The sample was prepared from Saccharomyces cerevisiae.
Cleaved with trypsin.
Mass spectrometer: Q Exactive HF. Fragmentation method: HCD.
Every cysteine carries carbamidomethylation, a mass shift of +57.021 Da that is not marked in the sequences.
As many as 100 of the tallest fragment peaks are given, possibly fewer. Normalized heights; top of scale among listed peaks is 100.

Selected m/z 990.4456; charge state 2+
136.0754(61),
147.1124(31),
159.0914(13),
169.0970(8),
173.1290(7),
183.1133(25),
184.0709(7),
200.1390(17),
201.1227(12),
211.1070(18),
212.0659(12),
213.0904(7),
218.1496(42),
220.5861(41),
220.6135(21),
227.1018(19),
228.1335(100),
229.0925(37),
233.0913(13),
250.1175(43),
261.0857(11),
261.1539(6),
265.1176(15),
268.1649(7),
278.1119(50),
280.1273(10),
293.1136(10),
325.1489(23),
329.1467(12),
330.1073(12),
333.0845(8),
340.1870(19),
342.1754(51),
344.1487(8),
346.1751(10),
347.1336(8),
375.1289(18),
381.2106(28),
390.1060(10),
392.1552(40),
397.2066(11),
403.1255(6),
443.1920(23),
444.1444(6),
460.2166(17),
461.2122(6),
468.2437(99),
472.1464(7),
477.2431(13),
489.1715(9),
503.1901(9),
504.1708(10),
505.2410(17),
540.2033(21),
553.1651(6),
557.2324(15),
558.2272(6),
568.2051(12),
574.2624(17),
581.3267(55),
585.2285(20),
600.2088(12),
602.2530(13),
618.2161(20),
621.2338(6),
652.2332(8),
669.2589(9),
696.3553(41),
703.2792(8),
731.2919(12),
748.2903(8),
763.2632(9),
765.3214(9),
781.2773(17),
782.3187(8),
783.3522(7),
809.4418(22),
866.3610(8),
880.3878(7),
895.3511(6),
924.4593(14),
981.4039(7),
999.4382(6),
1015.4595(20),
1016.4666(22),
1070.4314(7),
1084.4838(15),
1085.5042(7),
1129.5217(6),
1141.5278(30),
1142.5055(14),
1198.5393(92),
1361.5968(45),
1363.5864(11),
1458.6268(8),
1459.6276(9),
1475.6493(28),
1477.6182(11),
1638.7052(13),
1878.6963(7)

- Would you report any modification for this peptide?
  No.

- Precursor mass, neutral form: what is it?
  1978.877 Da, found by subtracting 1.00728 from the m/z and multiplying the difference by 2.

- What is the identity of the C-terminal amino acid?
  Lysine, written K.

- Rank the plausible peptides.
  LNNYNYGGCDLDISYAK
Match probability: 0.99

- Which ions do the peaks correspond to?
  y1 147.1124, y2 218.1496, y3 381.2106, y4 468.2437, y5 581.3267, y6 696.3553, y7 809.4418, y8 924.4593, y9 1084.4838, y10 1141.5278, y11 1198.5393, y12 1361.5968, y13 1475.6493, y14 1638.7052, b2 228.1335, b3 342.1754, b4 505.2410, y2-NH3 201.1227, y13-NH3 1458.6268, b2-NH3 211.1070, b3-NH3 325.1489, b5-NH3 602.2530, b6-NH3 765.3214, a2 200.1390, a4 477.2431, NN internal 229.0925, NY-CO internal 250.1175, NY internal 278.1119, GCD internal 333.0845, GGCD internal 390.1060, NNY internal 392.1552, CDLD internal 504.1708, Imm-Y 136.0754, y13-NH3 13C 1459.6276

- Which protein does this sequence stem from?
  Serine/arginine (SR)-type shuttling mRNA binding protein HRB1 (HRB1, P38922), residues 436 to 452.